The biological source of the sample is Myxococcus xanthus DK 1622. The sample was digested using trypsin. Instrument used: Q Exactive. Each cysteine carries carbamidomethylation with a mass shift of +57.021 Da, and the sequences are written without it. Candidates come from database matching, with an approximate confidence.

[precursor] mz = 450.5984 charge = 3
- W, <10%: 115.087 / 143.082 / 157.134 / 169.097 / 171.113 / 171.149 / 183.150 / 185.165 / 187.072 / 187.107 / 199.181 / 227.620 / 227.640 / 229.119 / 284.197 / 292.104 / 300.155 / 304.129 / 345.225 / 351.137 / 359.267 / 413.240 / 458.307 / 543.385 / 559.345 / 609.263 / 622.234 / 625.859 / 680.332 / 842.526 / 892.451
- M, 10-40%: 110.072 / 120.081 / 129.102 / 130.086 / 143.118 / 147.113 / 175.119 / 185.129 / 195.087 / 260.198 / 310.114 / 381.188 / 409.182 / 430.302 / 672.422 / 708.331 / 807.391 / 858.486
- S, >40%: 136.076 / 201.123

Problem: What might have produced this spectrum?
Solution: {"VN(+0.98)GHVAEVLAVLK": "fairly confident"}

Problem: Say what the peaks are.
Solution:
ion	m/z
immonium H	110.072
y1-H2O	129.102
y1-NH3	130.086
y1	147.113
a2	187.107
y2	260.198
VLA internal	284.197
VAE internal	300.155
N(+0.98)GH internal	310.114
y3	359.267
a4	381.188
b4	409.182
AEVL internal	413.240
y4	430.302
y5	543.385
y11-H2O^2	559.345
y12^2	625.859
a7	680.332
b7	708.331
b8	807.391
y8	842.526

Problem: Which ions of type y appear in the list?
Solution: y1, y2, y3, y4, y5, y8 and y12.

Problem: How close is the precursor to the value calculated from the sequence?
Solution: The theoretical m/z is 450.5978, which gives an error of +1.4 ppm.